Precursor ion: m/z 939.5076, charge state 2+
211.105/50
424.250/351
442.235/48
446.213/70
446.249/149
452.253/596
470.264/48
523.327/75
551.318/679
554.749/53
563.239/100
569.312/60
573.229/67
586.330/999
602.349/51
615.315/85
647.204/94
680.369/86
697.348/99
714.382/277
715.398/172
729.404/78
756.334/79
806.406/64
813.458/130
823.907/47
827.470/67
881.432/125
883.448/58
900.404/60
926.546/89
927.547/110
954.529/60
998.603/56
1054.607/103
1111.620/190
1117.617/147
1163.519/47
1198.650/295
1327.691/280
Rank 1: no confident match

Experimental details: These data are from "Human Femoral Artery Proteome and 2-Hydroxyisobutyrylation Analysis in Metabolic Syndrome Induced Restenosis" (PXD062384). The analysed material came from Homo sapiens. Digestion enzyme: trypsin. For these measurements the instrument was timsTOF Pro. These are deconvoluted peaks, so an ion of higher charge, the precursor included, can appear at its 1+ m/z.